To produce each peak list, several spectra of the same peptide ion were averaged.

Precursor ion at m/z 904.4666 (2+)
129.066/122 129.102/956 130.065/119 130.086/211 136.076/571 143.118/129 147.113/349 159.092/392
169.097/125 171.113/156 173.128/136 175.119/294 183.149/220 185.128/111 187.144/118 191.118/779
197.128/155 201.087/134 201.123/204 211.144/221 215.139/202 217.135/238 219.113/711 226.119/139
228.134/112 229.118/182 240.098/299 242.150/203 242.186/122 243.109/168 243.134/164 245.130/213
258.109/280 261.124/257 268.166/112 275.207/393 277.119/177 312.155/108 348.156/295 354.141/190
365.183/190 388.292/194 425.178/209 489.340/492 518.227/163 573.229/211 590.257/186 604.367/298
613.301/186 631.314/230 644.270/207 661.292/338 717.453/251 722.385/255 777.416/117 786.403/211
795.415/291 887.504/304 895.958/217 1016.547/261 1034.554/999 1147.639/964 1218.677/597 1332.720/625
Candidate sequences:
1) AFEQNALEGMLDTLKK (99%)
Modifications: none
Molecular formula: C79H130N20O26S
Bond coverage: 12 of 15
Protein's organism: Escherichia coli
Peak annotations: 129.102 = y1-H2O, 130.086 = y1-NH3, 147.113 = y1, 185.128 = int. AL, 187.144 = int. TL-CO, 191.118 = a2, 197.128 = int. TL-H2O, 201.123 = int. LD-CO, 215.139 = int. TL, 217.135 = int. ML-CO, 219.113 = b2, 229.118 = int. LD, 240.098 = int. EQ-H2O, 242.186 = int. LK, 243.109 = int. QN, 243.134 = int. LE, 245.130 = int. ML, 258.109 = int. EQ, 275.207 = y2, 277.119 = int. FE, 348.156 = b3, 388.292 = y3, 489.340 = y4, 573.229 = b5-NH3, 590.257 = b5, 604.367 = y5, 644.270 = b6-NH3, 661.292 = b6, 717.453 = y6, 722.385 = y13-NH3++, 786.403 = y14-H2O++, 795.415 = y14++, 887.504 = y8-H2O, 895.958 = precursor-NH3++, 1016.547 = y9-H2O, 1034.554 = y9, 1147.639 = y10, 1218.677 = y11, 1332.720 = y12

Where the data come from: The origin of the sample is Escherichia coli. Fragmentation | HCD.